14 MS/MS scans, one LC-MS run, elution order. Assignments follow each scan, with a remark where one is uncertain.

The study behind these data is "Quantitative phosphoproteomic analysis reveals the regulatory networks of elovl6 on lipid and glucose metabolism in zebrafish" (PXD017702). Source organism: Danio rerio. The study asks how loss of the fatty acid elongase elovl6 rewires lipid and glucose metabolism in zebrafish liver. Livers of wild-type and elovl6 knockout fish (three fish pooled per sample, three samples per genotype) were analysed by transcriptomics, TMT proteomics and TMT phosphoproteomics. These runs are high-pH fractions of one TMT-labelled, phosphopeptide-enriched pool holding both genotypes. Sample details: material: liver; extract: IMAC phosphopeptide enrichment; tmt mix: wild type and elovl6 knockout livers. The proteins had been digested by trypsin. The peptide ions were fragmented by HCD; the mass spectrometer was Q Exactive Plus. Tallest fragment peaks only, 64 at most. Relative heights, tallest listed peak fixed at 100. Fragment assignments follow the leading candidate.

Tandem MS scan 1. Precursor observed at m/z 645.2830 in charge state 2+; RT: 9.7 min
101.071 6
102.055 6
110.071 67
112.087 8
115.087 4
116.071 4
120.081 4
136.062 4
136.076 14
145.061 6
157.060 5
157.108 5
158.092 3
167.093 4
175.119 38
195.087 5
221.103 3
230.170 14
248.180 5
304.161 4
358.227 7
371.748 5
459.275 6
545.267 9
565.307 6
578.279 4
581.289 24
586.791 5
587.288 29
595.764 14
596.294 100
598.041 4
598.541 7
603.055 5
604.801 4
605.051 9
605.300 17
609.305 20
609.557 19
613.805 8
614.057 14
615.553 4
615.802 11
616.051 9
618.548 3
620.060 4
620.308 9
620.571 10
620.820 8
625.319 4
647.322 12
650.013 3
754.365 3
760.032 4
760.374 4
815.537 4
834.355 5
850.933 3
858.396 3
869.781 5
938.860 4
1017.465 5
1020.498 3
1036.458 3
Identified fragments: 175.119 = y1 +R, 358.227 = b1 +[TMT6plex]-Q, 647.322 = b4 +SSD, 157.108 = y1-H2O, 158.092 = y1-NH3, 545.267 = y5-H3PO4, 834.355 = y8-H3PO4, 1017.465 = b8-H3PO4, 596.294 = parent-H3PO4++, 101.071 = imm. Q, 112.087 = imm. R-NH3, 230.170 = cleaved tag
Best hit: [TMT6plex]-QSSDS[Phospho]SVDR - low or [TMT6plex]-QSSDSS[Phospho]VDR - very low
Positional isomers that this scan does not fully resolve.

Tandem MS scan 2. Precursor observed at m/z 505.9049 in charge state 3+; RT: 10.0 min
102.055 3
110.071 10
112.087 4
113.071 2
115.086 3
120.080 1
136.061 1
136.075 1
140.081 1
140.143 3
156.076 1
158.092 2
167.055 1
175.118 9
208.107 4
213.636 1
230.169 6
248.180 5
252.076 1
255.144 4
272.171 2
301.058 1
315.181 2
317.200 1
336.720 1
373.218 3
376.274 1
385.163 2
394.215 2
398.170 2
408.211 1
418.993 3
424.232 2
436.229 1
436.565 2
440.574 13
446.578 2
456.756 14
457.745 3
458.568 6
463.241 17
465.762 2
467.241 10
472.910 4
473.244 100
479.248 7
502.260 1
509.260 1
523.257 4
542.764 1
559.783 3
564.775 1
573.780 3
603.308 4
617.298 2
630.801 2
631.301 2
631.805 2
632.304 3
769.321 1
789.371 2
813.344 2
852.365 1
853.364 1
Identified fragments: 175.118 = y1 +R, 272.171 = y2 +P, 373.218 = y3 +T, 502.260 = y4 +E, 603.308 = y5 +T, 789.371 = y7 +GE, 473.244 = y8++ +R, 317.200 = b1 +[TMT6plex]-S, 158.092 = y1-NH3, 255.144 = y2-NH3, 315.181 = b4-H3PO4++, 408.211 = b6-H3PO4++, 523.257 = b8-H3PO4++, 573.780 = b9-H3PO4++, 102.055 = imm. E, 112.087 = imm. R-NH3, 230.169 = cleaved tag
Best hit: [TMT6plex]-SS[Phospho]SRGETETPR - low or [TMT6plex]-SSS[Phospho]RGETETPR - very low or [TMT6plex]-S[Phospho]SSRGETETPR - very low
Positional isomers that this scan does not fully resolve.

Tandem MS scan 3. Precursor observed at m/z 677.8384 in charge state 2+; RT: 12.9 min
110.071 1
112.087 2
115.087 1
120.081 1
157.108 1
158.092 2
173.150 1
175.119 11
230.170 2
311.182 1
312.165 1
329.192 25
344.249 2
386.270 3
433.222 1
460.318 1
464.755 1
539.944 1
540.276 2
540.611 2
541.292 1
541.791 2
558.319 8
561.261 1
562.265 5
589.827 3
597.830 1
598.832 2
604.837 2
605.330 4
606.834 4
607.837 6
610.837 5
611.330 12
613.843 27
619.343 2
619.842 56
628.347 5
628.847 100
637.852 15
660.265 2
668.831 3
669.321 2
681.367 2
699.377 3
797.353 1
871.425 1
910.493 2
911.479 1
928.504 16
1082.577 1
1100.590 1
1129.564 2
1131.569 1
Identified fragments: 175.119 = y1 +R, 329.192 = y3 +PG, 797.353 = y7, 386.270 = b1 +[TMT6plex]-R, 558.319 = b3 +GD, 562.265 = b8++, 157.108 = y1-H2O, 158.092 = y1-NH3, 311.182 = y3-H2O, 312.165 = y3-NH3, 699.377 = y7-H3PO4, 871.425 = y9-H3PO4, 541.292 = b3-NH3, 928.504 = b7-H3PO4, 464.755 = b7-H3PO4++, 1082.577 = b9-H3PO4, 541.791 = b9-H3PO4++, 628.847 = parent-H3PO4++, 668.831 = parent-H2O++, 669.321 = parent-NH3++, 112.087 = imm. R-NH3, 230.170 = cleaved tag
Best hit: [TMT6plex]-RGDLTSS[Phospho]PGR - fairly high

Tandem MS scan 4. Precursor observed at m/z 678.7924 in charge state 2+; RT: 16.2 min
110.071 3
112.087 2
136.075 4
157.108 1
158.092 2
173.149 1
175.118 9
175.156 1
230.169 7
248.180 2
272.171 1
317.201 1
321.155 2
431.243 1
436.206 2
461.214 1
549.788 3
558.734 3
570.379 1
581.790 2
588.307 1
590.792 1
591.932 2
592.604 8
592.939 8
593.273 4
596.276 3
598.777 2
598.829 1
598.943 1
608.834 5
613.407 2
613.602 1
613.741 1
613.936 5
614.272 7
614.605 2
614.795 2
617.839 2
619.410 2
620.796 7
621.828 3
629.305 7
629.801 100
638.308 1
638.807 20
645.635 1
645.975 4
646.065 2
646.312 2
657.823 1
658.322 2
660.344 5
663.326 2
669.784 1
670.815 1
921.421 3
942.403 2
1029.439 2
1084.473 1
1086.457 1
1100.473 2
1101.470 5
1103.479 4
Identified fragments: 175.118 = y1 +R, 596.276 = y6, 317.201 = b1 +[TMT6plex]-S, 431.243 = b3 +GG, 157.108 = y1-H2O, 158.092 = y1-NH3, 321.155 = y2-NH3, 942.403 = y10-H3PO4, 663.326 = b5-H3PO4, 921.421 = b9-H3PO4, 1084.473 = b10-H3PO4, 629.801 = parent-H3PO4++, 669.784 = parent-H2O++, 112.087 = imm. R-NH3, 136.075 = imm. Y, 230.169 = cleaved tag
Best hit: [TMT6plex]-SGGYS[Phospho]SGGGYR - fairly high

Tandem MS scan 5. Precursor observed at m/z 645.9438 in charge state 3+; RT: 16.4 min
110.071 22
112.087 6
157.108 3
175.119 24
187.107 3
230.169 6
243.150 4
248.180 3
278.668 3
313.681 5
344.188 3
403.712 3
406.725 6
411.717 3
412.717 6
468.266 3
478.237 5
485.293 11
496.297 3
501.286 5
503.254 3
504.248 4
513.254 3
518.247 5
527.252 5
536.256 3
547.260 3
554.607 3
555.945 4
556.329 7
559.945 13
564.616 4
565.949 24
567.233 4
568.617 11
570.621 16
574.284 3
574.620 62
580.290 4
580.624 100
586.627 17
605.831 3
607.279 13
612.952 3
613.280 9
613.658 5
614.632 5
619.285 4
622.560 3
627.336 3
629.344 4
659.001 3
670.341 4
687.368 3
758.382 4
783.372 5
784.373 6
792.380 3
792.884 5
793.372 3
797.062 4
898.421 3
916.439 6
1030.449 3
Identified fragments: 175.119 = y1 +R, 485.293 = y4 +PGR, 243.150 = y4++, 556.329 = y5 +A, 278.668 = y5++, 687.368 = y6 +M, 344.188 = y6++, 412.717 = y7++ +H, 478.237 = y8++ +M, 157.108 = y1-H2O, 468.266 = y4-NH3, 670.341 = y6-NH3, 501.286 = b3-H3PO4, 629.344 = b4-H3PO4, 613.280 = parent-H3PO4+++, 110.071 = imm. H, 112.087 = imm. R-NH3, 230.169 = cleaved tag
Best hit: [TMT6plex]-TTS[Phospho]QSS[Phospho]MHMAPGRR - very low or [TMT6plex]-TTS[Phospho]QS[Phospho]SMHMAPGRR - very low or [TMT6plex]-TT[Phospho]SQSS[Phospho]MHMAPGRR - very low or [TMT6plex]-T[Phospho]TSQSS[Phospho]MHMAPGRR - very low
Positional isomers that this scan does not fully resolve.

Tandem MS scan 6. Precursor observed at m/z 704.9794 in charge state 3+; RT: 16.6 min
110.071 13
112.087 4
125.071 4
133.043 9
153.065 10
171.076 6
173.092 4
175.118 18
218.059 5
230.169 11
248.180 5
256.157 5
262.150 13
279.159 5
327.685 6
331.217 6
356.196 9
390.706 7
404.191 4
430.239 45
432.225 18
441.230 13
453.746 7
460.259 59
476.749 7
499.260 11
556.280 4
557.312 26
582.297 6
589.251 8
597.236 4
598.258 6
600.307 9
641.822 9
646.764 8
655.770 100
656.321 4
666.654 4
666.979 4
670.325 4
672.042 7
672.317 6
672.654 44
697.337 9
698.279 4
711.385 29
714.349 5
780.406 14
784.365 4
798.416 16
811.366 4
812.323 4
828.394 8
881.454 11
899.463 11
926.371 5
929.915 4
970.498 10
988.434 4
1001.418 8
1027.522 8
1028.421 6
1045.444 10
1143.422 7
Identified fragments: 175.118 = y1 +R, 262.150 = y2 +S, 430.239 = y4 +PA, 597.236 = y5 +S[Phospho], 698.279 = y6 +T, 812.323 = y7 +N, 926.371 = y8 +N, 1143.422 = y10 +GC[Carbamidomethyl], 331.217 = b1 +[TMT6plex]-T, 460.259 = b2 +E, 557.312 = b3 +P, 711.385 = b5 +PG, 798.416 = b6 +S, 899.463 = b7 +T, 970.498 = b8 +A, 1027.522 = b9 +G, 499.260 = y5-H3PO4, 600.307 = y6-H3PO4, 714.349 = y7-H3PO4, 828.394 = y8-H3PO4, 1045.444 = y10-H3PO4, 780.406 = b6-H2O, 881.454 = b7-H2O, 672.317 = parent-H3PO4+++, 173.092 = internal TA, 218.059 = internal GC[Carbamidomethyl], 112.087 = imm. R-NH3, 133.043 = imm. C(cam), 230.169 = cleaved tag
Best hit: [TMT6plex]-TEPPGSTAGC[Carbamidomethyl]NNTS[Phospho]PASR - high

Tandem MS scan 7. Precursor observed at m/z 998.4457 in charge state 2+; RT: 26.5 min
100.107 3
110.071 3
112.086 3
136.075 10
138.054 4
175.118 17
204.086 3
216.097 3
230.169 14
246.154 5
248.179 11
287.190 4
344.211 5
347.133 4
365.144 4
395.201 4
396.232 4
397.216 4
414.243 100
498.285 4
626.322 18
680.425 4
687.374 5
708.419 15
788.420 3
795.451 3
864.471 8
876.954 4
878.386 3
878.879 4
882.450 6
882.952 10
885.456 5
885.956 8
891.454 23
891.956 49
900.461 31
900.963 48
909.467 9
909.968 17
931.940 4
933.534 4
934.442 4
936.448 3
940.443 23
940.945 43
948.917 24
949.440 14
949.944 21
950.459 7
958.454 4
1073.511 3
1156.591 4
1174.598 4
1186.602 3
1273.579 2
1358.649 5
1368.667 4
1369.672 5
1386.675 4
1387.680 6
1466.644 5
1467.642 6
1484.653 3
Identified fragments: 175.118 = y1 +R, 246.154 = y2 +A, 414.243 = y4 +PA, 626.322 = y6 +PD, 287.190 = b1 +[TMT6plex]-G, 344.211 = b2 +G, 498.285 = b4 +PG, 708.419 = b6 +PI, 795.451 = b7 +S, 396.232 = y4-H2O, 397.216 = y4-NH3, 936.448 = y10-H3PO4, 864.471 = b8-H3PO4, 1484.653 = b14-H3PO4, 680.425 = a6, 949.440 = parent-H3PO4++, 112.086 = imm. R-NH3, 230.169 = cleaved tag, 949.944 = parent-H3PO4++ M+1
Best hit: [TMT6plex]-GGPGPISS[Phospho]GPSS[Phospho]PDPAAR - fairly high or [TMT6plex]-GGPGPISS[Phospho]GPS[Phospho]SPDPAAR - very low
Positional isomers that this scan does not fully resolve.

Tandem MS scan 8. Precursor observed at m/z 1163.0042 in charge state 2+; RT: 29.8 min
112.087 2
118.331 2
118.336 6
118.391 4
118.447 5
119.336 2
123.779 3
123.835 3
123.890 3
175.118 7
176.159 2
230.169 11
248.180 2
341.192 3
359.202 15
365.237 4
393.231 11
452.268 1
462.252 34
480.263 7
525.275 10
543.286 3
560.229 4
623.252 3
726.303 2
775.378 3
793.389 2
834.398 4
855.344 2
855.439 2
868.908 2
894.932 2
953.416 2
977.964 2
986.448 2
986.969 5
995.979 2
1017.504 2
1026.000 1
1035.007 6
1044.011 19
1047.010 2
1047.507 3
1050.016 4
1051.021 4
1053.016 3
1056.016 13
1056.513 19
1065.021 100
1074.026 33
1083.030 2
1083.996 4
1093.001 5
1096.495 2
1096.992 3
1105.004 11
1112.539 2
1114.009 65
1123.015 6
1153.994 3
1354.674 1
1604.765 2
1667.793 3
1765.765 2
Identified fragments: 175.118 = y1 +R, 359.202 = y3 +PS, 623.252 = y5 +PS[Phospho], 953.416 = y8 +SSR, 1765.765 = y15, 393.231 = b1 +[TMT6plex]-Y, 560.229 = b2 +S[Phospho], 341.192 = y3-H2O, 525.275 = y5-H3PO4, 855.439 = y8-H3PO4, 1112.539 = y10-H3PO4, 1354.674 = y12-H3PO4, 1667.793 = y15-H3PO4, 834.398 = y15-H3PO4++, 462.252 = b2-H3PO4, 726.303 = b4-H2O, 775.378 = b5-H3PO4, 855.344 = b5-H2O, 1017.504 = b7-H3PO4, 1604.765 = b12-H3PO4, 365.237 = a1, 1114.009 = parent-H3PO4++, 1153.994 = parent-H2O++, 112.087 = imm. R-NH3, 230.169 = cleaved tag
Best hit: [TMT6plex]-YS[Phospho]PSELEQESSRPS[Phospho]PSR - medium or [TMT6plex]-YS[Phospho]PSELEQESSRPSPS[Phospho]R - very low
Positional isomers that this scan does not fully resolve.

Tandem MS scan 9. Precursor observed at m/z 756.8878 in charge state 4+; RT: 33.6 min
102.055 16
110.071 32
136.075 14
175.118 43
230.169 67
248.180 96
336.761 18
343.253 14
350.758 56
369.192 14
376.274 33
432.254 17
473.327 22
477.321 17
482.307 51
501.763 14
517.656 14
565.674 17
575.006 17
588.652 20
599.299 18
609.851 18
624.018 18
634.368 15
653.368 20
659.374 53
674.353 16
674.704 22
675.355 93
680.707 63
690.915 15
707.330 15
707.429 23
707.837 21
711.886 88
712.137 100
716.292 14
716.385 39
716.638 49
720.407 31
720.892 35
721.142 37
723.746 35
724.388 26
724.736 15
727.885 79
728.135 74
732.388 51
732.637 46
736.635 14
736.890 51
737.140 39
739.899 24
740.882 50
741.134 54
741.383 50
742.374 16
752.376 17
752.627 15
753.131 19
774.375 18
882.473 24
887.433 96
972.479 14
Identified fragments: 175.118 = y1 +R, 432.254 = y4 +GVT, 675.355 = y6 +GW, 887.433 = y8 +PD, 343.253 = b1 +[TMT6plex]-L, 350.758 = b2++ +K[TMT6plex], 575.006 = b12+++, 624.018 = b13+++ +M[Oxidation], 732.388 = parent-H3PO4++++, 740.882 = parent-CH4SO++++, 752.376 = parent-H2O++++, 752.627 = parent-NH3++++, 230.169 = cleaved tag, 732.637 = parent-H3PO4++++ M+1, 741.134 = parent-CH4SO++++ M+1, 741.383 = parent-CH4SO++++ M+2
Best hit: [TMT6plex]-LK[TMT6plex]PASGRPLC[Carbamidomethyl]PSM[Oxidation]ST[Phospho]PDGWGVTR - very low or [TMT6plex]-LK[TMT6plex]PAS[Phospho]GRPLC[Carbamidomethyl]PSM[Oxidation]STPDGWGVTR - very low or [TMT6plex]-LK[TMT6plex]PASGRPLC[Carbamidomethyl]PSM[Oxidation]S[Phospho]TPDGWGVTR - very low or [TMT6plex]-LK[TMT6plex]PASGRPLC[Carbamidomethyl]PS[Phospho]M[Oxidation]STPDGWGVTR - very low
Positional isomers that this scan does not fully resolve.

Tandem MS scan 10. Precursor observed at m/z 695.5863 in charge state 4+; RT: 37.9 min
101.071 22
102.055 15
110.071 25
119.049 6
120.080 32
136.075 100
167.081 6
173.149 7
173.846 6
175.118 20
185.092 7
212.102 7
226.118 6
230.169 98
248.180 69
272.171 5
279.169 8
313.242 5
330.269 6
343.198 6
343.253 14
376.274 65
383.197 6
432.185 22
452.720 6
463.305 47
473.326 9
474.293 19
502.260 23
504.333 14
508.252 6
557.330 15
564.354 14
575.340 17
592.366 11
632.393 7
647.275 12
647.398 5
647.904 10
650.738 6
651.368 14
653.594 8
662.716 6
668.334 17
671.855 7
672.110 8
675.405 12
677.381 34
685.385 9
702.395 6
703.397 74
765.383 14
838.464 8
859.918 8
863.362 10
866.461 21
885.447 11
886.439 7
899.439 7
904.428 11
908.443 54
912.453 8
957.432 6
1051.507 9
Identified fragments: 175.118 = y1 +R, 502.260 = y4 +PTE, 863.362 = y7 +PPS[Phospho], 432.185 = y7++, 957.432 = y14++, 343.253 = b1 +[TMT6plex]-L, 474.293 = b2 +M, 575.340 = b3 +T, 703.397 = b4 +Q, 866.461 = b5 +Y, 885.447 = b11++, 668.334 = y6-H3PO4, 765.383 = y7-H3PO4, 383.197 = y7-H3PO4++, 912.453 = y8-H3PO4, 859.918 = y13-H3PO4++, 908.443 = y14-H3PO4++, 557.330 = b3-H2O, 685.385 = b4-H2O, 675.405 = a4, 838.464 = a5, 167.081 = internal PS-H2O, 185.092 = internal PS, 101.071 = imm. Q, 102.055 = imm. E, 120.080 = imm. F, 136.075 = imm. Y, 230.169 = cleaved tag
Best hit: [TMT6plex]-LMTQYPSSC[Carbamidomethyl]K[TMT6plex]DFPPS[Phospho]PTER - high

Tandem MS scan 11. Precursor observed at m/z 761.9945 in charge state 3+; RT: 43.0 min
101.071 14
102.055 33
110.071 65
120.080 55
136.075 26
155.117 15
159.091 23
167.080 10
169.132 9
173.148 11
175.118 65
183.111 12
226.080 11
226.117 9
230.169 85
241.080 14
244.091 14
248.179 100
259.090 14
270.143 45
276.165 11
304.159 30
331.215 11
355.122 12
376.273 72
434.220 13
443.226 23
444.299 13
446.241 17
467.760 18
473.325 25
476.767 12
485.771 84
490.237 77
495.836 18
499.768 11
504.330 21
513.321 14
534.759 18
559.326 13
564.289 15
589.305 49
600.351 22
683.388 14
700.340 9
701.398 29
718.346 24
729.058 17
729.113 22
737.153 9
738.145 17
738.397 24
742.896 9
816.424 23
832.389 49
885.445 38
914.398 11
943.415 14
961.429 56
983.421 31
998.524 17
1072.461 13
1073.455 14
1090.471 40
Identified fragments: 175.118 = y1 +R, 304.159 = y2 +E, 490.237 = y3 +W, 589.305 = y4 +V, 718.346 = y5 +E, 832.389 = y6 +N, 961.429 = y7 +E, 1090.471 = y8 +E, 331.215 = b1 +[TMT6plex]-T, 444.299 = b2 +L, 914.398 = b6, 700.340 = y5-H2O, 943.415 = y7-H2O, 1072.461 = y8-H2O, 1073.455 = y8-NH3, 513.321 = b3-H3PO4, 600.351 = b4-H3PO4, 701.398 = b5-H3PO4, 816.424 = b6-H3PO4, 983.421 = b7-H3PO4, 102.055 = imm. E, 159.091 = imm. W, 230.169 = cleaved tag
Best hit: [TMT6plex]-TLS[Phospho]STDS[Phospho]LEENEVWER - medium or [TMT6plex]-TLSS[Phospho]TDS[Phospho]LEENEVWER - very low
Positional isomers that this scan does not fully resolve.

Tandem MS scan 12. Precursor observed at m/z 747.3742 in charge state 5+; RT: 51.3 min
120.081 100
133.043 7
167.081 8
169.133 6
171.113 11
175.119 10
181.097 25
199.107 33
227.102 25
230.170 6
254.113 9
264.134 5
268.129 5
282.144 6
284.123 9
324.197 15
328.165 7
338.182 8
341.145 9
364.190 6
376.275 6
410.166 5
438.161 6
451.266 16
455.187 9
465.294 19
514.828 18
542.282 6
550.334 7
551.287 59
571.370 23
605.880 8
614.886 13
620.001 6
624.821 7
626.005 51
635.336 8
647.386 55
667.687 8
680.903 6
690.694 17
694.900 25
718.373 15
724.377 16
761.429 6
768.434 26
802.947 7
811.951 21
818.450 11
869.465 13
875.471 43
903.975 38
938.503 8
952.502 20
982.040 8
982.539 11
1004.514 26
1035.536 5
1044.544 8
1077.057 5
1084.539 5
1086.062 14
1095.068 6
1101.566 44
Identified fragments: 175.119 = y1 +R, 338.182 = y2 +Y, 451.266 = y3 +L, 550.334 = y4 +V, 647.386 = y5 +P, 324.197 = y5++, 761.429 = y6 +N, 818.450 = y7 +G, 875.471 = y8 +G, 1004.514 = y9 +E, 1101.566 = y10 +P, 551.287 = y10++, 624.821 = y11++ +F, 465.294 = b4++, 514.828 = b5++ +V, 571.370 = b6++ +L, 614.886 = b7++ +S, 694.900 = b8++ +C[Carbamidomethyl], 768.434 = b9++ +F, 811.951 = b10++ +S, 869.465 = b11++ +D, 1084.539 = y10-NH3, 542.282 = y10-H2O++, 605.880 = b7-H2O++, 802.947 = b10-H2O++, 903.975 = b12-H3PO4++, 952.502 = b13-H3PO4++, 1044.544 = b15-H3PO4++, 1095.068 = b16-H3PO4++, 171.113 = internal TP-CO, 181.097 = internal TP-H2O, 199.107 = internal TP, 227.102 = internal PE, 264.134 = internal PPS-H2O, 282.144 = internal PPS, 284.123 = internal PEG, 341.145 = internal PEGG, 455.187 = internal PEGGN, 120.081 = imm. F, 133.043 = imm. C(cam), 230.170 = cleaved tag
Best hit: [TMT6plex]-NIK[TMT6plex]DVLSC[Carbamidomethyl]FSDS[Phospho]PPSTPTFPEGGNPVLYR - fairly high

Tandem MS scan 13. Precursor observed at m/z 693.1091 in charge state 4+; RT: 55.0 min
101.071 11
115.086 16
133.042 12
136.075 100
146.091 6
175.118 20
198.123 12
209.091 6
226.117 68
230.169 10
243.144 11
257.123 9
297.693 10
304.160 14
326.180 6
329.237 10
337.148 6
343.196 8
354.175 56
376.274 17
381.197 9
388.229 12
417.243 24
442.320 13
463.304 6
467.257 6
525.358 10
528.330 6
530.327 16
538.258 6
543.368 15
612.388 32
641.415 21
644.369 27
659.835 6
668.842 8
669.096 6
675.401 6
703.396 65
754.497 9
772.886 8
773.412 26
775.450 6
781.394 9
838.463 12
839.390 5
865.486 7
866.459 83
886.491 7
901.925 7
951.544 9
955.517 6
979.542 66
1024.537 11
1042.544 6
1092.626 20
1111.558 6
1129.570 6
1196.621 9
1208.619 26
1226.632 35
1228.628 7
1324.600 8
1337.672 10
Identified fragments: 175.118 = y1 +R, 304.160 = y2 +E, 417.243 = y3 +L, 530.327 = y4 +L, 644.369 = y5 +N, 773.412 = y6 +E, 886.491 = y7 +L, 1324.600 = y11, 839.390 = y14++ +PQQ, 329.237 = b1 +[TMT6plex]-V, 442.320 = b2 +L, 543.368 = b3 +T, 703.396 = b4 +C[Carbamidomethyl], 866.459 = b5 +Y, 979.542 = b6 +L, 1092.626 = b7 +L, 955.517 = y8-H3PO4, 1042.544 = y9-H3PO4, 1129.570 = y10-H3PO4, 1226.632 = y11-H3PO4, 525.358 = b3-H2O, 675.401 = a4, 838.463 = a5, 951.544 = a6, 198.123 = internal PQ-CO, 226.117 = internal PQ, 257.123 = internal QQ, 354.175 = internal PQQ, 467.257 = internal LPQQ, 538.258 = internal PQQPS, 101.071 = imm. Q, 133.042 = imm. C(cam), 136.075 = imm. Y, 230.169 = cleaved tag
Best hit: [TMT6plex]-VLTC[Carbamidomethyl]YLLPQQPSSS[Phospho]LENLLER - fairly high or [TMT6plex]-VLTC[Carbamidomethyl]YLLPQQPSS[Phospho]SLENLLER - very low
Positional isomers that this scan does not fully resolve.

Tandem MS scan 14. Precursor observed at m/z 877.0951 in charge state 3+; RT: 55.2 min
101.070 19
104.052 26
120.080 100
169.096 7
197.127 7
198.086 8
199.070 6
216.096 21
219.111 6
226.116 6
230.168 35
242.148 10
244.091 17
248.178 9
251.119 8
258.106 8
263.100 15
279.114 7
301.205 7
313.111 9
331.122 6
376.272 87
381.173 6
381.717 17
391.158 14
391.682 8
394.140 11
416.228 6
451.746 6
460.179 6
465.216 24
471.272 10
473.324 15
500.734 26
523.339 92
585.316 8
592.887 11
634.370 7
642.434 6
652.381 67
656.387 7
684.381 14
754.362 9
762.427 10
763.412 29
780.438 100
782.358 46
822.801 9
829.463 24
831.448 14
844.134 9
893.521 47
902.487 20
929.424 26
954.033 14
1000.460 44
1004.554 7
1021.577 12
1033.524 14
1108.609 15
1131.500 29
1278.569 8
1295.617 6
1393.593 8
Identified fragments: 376.272 = y1 +K[TMT6plex], 523.339 = y2 +F, 652.381 = y3 +E, 780.438 = y4 +Q, 893.521 = y5 +I, 1021.577 = y6 +Q, 1108.609 = y7 +S, 301.205 = b1 +[TMT6plex]-A, 782.358 = b5, 929.424 = b6 +F, 1000.460 = b7 +A, 1131.500 = b8 +M, 1278.569 = b9 +F, 1393.593 = b10 +D, 634.370 = y3-H2O, 762.427 = y4-H2O, 763.412 = y4-NH3, 381.717 = y4-H2O++, 1004.554 = y6-NH3, 471.272 = b3-H3PO4, 585.316 = b4-H3PO4, 684.381 = b5-H3PO4, 831.448 = b6-H3PO4, 902.487 = b7-H3PO4, 1033.524 = b8-H3PO4, 1295.617 = b10-H3PO4, 754.362 = a5, 198.086 = internal QS-H2O, 216.096 = internal QS, 219.111 = internal FA, 242.148 = internal QI, 244.091 = internal DQ, 251.119 = internal MF-CO, 258.106 = internal QE, 263.100 = internal FD, 279.114 = internal MF, 313.111 = internal DQS-H2O, 331.122 = internal DQS, 391.158 = internal FDQ, 394.140 = internal MFD, 101.070 = imm. Q, 104.052 = imm. M, 120.080 = imm. F, 230.168 = cleaved tag
Best hit: [TMT6plex]-ATS[Phospho]NVFAMFDQSQIQEFK[TMT6plex] - medium or [TMT6plex]-AT[Phospho]SNVFAMFDQSQIQEFK[TMT6plex] - very low
Positional isomers that this scan does not fully resolve.